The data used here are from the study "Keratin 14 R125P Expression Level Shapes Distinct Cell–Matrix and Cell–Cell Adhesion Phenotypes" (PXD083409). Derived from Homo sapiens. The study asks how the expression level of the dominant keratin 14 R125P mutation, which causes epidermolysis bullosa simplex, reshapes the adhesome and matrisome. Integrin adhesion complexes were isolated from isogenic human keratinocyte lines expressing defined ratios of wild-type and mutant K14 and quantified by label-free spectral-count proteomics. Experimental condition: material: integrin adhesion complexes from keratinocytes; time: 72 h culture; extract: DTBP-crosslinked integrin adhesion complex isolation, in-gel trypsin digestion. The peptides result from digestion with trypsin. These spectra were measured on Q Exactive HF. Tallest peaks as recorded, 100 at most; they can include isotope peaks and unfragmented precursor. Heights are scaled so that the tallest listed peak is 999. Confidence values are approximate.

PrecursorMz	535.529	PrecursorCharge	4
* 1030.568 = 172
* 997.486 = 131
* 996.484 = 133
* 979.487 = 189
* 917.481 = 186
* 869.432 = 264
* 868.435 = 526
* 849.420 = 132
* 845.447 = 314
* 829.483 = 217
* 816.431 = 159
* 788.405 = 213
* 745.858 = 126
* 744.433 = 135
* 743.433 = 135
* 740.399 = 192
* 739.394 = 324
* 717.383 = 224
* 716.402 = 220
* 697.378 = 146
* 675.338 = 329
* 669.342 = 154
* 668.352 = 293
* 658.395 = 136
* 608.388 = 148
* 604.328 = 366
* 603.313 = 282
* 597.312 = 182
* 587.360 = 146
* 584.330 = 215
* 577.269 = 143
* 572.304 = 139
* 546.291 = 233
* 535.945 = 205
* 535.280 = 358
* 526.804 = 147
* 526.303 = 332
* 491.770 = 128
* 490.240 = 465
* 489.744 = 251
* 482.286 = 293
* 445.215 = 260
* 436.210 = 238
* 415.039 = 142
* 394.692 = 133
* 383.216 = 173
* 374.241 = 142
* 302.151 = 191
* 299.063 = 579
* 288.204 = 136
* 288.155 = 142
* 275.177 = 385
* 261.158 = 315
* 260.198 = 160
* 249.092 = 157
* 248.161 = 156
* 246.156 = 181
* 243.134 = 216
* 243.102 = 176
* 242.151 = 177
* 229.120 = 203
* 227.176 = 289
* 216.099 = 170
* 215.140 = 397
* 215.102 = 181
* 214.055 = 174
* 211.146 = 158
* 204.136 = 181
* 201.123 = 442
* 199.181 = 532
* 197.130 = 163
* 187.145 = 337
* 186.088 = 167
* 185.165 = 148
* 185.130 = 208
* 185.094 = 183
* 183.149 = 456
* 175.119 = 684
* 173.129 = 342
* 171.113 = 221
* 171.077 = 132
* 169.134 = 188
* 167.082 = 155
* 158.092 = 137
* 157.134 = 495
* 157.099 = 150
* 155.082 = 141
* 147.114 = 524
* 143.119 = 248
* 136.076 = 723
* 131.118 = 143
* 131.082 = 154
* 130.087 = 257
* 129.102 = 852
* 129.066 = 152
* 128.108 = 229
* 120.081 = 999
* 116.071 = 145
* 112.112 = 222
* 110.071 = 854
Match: TM(ox)IQSPSGVILQEAADVHAR (0.99)
Mods: oxidation on M2; Chemical formula: C90H151N27O31S; Monoisotopic mass: 2138.0790 Da; Matched intensity: 24%; Bond coverage: 12 of 19; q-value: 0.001; Protein match: Desmoplakin (DSP, P15924); Organism: Homo sapiens; Precursor neutral mass: 2138.087 Da
Peak annotations: immonium H 110.071, y1-NH3 158.092, y1 175.119, b2-CH4SO 185.094, y2 246.156, b2 249.092, y3 383.216, y4 482.286, y9-H2O++ 489.744, b4 490.240, y10-H2O++ 546.291, b5 577.269, y5 597.312, y11-NH3++ 603.313, y6 668.352, y7 739.394, y7 isotope 740.399, y16-H2O++ 816.431, y8 868.435, y8 isotope 869.432, y9 996.484, y9 isotope 997.486